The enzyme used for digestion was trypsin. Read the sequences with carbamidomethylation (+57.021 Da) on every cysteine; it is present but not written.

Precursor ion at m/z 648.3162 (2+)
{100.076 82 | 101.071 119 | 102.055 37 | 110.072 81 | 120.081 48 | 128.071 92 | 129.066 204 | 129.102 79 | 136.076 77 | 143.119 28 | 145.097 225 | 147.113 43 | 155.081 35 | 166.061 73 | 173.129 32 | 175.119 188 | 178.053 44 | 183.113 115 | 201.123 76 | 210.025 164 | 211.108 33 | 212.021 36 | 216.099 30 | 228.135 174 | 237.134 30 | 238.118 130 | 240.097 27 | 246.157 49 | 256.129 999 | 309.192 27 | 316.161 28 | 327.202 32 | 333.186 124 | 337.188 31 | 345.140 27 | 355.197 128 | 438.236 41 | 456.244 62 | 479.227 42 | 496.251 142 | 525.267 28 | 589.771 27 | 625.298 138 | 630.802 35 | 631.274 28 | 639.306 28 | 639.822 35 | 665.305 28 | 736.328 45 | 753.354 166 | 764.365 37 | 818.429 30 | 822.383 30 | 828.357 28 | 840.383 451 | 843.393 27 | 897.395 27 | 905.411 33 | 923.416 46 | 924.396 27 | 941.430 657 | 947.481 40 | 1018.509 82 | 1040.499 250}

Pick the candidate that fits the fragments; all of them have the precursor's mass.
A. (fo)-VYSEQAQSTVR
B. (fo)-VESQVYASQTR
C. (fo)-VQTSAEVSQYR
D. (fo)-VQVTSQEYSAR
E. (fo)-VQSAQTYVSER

(fo)-VQVTSQEYSAR (D).

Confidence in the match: 90%
Labelled peaks: a1 = 100.08 | imm Q = 101.07 | imm E = 102.06 | b1 = 128.07 | imm Y = 136.08 | VT-CO internal = 173.13 | y1 = 175.12 | VT-H2O internal = 183.11 | VT internal = 201.12 | SQ internal = 216.10 | a2 = 228.14 | b2-H2O = 238.12 | y2 = 246.16 | b2 = 256.13 | y3-NH3 = 316.16 | a3 = 327.20 | y3 = 333.19 | b3-H2O = 337.19 | SQE internal = 345.14 | b3 = 355.20 | b4-H2O = 438.24 | b4 = 456.24 | y4-NH3 = 479.23 | y4 = 496.25 | b5-H2O = 525.27 | y5 = 625.30 | precursor-H2O^2 = 639.31 | y6-NH3 = 736.33 | y6 = 753.35 | y7 = 840.38 | y8-H2O = 923.42 | y8-NH3 = 924.40 | y8 = 941.43 | y9 = 1040.50